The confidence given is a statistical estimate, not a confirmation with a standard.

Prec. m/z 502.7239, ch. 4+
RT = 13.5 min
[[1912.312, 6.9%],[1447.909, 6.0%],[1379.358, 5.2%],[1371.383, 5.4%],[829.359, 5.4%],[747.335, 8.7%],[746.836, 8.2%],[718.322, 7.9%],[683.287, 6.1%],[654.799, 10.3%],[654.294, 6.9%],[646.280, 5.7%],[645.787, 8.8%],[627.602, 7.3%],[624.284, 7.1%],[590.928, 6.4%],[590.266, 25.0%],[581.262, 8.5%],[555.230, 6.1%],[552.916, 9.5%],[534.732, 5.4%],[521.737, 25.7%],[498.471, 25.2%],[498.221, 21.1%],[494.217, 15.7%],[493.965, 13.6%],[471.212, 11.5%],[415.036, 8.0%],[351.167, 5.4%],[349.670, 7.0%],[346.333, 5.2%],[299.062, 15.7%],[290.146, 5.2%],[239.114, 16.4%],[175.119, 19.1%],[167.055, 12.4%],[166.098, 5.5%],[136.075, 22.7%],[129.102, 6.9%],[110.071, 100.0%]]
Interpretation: HTGGYGQQHTGGEHDRDR
Match confidence: near certain, 99%
Modifications: none
Molecular formula: C80H118N32O30
Matched intensity: 70%
Backbone bonds with an ion: 10 of 17
Taxon: Brassica napus
Identified fragments: 110.071: imm. H, 136.075: imm. Y, 175.119: y1, 239.114: b2, 290.146: y2, 349.670: y5^2+, 471.212: y8^2+, 498.221: y13^3+, 498.471: precursor-NH3^4+, 521.737: y9^2+, 555.230: b6-H2O, 581.262: y10-H2O^2+, 590.266: y10^2+, 645.787: y11-NH3^2+, 654.294: y11^2+, 654.799: y11^2+ 13C, 683.287: b7-H2O, 718.322: y12^2+, 746.836: y13^2+, 747.335: y13^2+ 13C, 829.359: b8

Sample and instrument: Sample details: organism: Brassica napus; material: rapeseed protein isolate; extract: alkaline extraction, acid precipitation, soluble at pH 7.2, ultrafiltration 3 kDa. For digestion, trypsin was used. The mass spectrometer used was Orbitrap Exploris 480, with HCD as the fragmentation method.